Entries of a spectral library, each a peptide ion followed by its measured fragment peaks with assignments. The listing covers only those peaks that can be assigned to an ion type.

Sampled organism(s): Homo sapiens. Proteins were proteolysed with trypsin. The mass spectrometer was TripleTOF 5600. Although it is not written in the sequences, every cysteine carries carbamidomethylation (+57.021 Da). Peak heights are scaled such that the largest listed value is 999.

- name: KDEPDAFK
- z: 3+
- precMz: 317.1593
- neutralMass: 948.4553
mass       height     label
--------------------------------
84.081     178        imm. K-NH3
120.082    303        imm. F
130.085    236        y1-NH3
147.113    508        y1
213.085    239        PD internal
289.158    269        y5++
293.126    169        b5++
294.186    763        y2
311.159    404        precursor-H2O+++
355.162    576        b3-H2O
356.149    211        b3-NH3
365.215    650        y3
373.170    999        b3
462.239    693        y4-H2O
470.229    306        b4
480.237    475        y4
567.245    346        b5-H2O
585.245    490        b5
638.272    169        b6-H2O
Certainty: confident, 99%

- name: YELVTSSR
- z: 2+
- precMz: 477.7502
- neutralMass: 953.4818
mass       height     label
--------------------------------
136.077    495        imm. Y
265.119    908        a2
293.119    742        b2
349.182    208        y3
406.198    245        b3
433.199    142        y4-NH3
450.239    578        y4
468.748    158        precursor-H2O++
549.308    554        y5
644.370    128        y6-H2O
662.385    999        y6
791.426    184        y7
Certainty: confident, 99%

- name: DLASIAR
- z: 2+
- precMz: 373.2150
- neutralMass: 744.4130
mass       height     label
--------------------------------
86.097     94         imm. L/I
159.077    46         AS internal
175.118    56         y1
201.123    642        a2
229.119    221        b2
229.134    31         y2-NH3
246.153    32         y2
272.161    38         a3
282.144    14         b3-H2O
300.160    42         b3
359.247    44         y3
446.273    343        y4
499.301    62         y5-H2O
500.273    13         b5
517.312    999        y5
Certainty: confident, 99%